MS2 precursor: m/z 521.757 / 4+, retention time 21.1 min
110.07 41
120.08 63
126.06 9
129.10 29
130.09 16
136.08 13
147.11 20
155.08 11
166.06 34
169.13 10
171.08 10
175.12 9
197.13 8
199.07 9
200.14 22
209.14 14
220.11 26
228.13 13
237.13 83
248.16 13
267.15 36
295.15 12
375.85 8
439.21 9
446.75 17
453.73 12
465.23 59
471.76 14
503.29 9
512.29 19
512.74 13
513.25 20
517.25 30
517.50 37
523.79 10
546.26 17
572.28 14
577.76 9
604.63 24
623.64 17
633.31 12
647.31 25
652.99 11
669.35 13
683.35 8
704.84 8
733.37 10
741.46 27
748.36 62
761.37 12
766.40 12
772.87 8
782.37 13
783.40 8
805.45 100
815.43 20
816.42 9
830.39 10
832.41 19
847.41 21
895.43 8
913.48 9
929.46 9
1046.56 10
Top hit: QSGPGLHNQDHFYQQVTK
P(correct): 99%
Modified residues: none
Chemical formula: C91H134N28O29
Calculated monoisotopic mass: 2082.9872 Da
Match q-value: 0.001
Protein match: Protein transport protein Sec16A (Sec16a, E9QAT4)
Residues: 1047-1064
Species: Mus musculus
Observed mass: 2082.999 Da
Annotation:
imm. H	110.07
imm. F	120.08
y1-H2O	129.10
y1-NH3	130.09
imm. Y	136.08
y1	147.11
b2-NH3	199.07
y2	248.16
y15^4	453.73
p-H2O^4	517.25
p-NH3^4	517.50
y14^3	572.28
y15^3	604.63
y16^3	623.64
y10^2	647.31
y6	766.40
y12^2	772.87
y7	913.48

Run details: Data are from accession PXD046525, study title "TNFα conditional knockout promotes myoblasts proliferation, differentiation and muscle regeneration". This one is from Mus musculus. The sample: material: primary myoblasts; genotype: floxed control (Tnf flox); time: 2 days differentiation; extract: cytoplasmic protein fraction. The proteins underwent trypsin digestion. For these measurements the instrument was Orbitrap Exploris 480 and fragmentation was done by HCD.